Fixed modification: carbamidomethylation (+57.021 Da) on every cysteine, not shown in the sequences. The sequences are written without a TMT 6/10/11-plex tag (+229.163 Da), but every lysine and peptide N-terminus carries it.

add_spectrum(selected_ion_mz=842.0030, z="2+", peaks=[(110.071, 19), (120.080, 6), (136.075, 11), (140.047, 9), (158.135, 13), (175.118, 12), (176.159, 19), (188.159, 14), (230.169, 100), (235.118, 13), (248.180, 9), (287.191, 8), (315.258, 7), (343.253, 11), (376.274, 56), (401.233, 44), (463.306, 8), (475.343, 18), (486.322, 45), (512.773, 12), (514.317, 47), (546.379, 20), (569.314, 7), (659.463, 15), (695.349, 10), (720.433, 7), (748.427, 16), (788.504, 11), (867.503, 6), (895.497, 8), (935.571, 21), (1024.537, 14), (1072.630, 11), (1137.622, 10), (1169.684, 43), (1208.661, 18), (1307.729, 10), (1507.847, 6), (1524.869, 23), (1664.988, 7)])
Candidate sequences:
1. GNLPHFELAVK (confidence 99%)
Monoisotopic mass: 1681.9921 Da; Mass error: -0.4 ppm; Intensity explained: 80%; Backbone bonds with an ion: 10 of 10; Protein: FERM domain-containing protein (NEMVEDRAFT_v1g21807, A7SJJ3); Protein's organism: Nematostella vectensis; Observed mass: 1681.991 Da
Peak annotations: 230.169 is cleaved tag | 376.274 is y1 | 514.317 is b3 | 486.322 is a3 | 401.233 is b2 | 1169.684 is y8 | 935.571 is y6 | 546.379 is y3 | 110.071 is imm. H | 1208.661 is b9 | 475.343 is y2 | 748.427 is b5 | 659.463 is y4 | 1024.537 is b7 | 235.118 is PH internal | 512.773 is b7²⁺ | 788.504 is y5 | 1072.630 is y7 | 695.349 is PHFELA internal | 1137.622 is b8 | 1307.729 is b10 | 287.191 is b1 | 895.497 is b6 | 569.314 is b8²⁺ | 720.433 is a5 | 120.080 is imm. F | 867.503 is a6

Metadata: The sample was sourced from Nematostella vectensis. Experimental condition: material: decellularized mesoglea (extracellular matrix). Cleaved with trypsin. Acquisition instrument: Q Exactive.